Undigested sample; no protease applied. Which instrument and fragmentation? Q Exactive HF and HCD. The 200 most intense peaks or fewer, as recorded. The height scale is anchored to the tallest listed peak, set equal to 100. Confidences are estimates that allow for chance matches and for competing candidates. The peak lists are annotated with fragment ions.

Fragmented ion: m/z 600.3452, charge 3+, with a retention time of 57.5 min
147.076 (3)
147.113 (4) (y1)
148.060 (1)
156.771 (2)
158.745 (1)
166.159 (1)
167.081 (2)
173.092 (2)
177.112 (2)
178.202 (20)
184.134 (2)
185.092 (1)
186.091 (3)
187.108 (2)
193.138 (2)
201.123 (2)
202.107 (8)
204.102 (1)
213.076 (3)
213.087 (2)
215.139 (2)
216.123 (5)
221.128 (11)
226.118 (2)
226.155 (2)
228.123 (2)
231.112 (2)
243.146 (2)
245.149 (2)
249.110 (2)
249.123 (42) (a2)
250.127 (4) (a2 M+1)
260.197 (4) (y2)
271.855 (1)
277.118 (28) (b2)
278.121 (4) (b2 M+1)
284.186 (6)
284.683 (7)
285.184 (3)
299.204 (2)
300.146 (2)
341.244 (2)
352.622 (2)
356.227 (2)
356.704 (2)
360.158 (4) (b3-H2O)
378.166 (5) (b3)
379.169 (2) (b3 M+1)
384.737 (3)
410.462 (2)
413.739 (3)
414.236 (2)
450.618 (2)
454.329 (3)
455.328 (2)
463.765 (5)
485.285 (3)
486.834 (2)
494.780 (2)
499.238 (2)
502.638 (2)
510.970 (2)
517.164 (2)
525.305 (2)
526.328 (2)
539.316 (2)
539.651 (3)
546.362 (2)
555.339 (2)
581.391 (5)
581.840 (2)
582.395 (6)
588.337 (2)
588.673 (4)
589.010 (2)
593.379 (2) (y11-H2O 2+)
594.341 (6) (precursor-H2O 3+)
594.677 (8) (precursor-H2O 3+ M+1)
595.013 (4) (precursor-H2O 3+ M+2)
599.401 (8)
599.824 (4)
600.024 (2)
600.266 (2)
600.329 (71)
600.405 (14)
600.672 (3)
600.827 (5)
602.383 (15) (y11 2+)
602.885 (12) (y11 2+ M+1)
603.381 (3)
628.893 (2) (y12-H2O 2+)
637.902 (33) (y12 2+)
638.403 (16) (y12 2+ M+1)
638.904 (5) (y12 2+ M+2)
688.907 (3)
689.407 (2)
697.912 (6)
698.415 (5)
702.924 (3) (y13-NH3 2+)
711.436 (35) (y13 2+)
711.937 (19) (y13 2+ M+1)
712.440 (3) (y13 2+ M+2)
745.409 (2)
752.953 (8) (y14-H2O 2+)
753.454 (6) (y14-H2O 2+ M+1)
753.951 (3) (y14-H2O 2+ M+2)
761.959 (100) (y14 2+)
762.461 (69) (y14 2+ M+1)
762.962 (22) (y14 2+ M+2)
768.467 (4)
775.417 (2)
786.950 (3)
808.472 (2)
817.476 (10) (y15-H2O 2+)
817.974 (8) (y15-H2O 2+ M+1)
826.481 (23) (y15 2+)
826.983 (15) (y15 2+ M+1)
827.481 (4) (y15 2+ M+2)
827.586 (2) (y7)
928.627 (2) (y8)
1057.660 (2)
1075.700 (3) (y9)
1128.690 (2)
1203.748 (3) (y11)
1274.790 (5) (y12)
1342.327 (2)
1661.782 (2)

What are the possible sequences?
1. FETFAGAFTKRGLLLK - almost certain

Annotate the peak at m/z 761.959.
The m/z 761.959 peak is y14 2+, meaning the last 14 residues (TFAGAFTKRGLLLK), charge 2+.

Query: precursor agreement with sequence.
That is an error of -0.2 ppm, since the calculated m/z is 600.3453.

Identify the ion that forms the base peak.
That's y14 2+ at m/z 761.959, in other words the last 14 residues (TFAGAFTKRGLLLK), charge 2+.

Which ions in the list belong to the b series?
b2 and b3.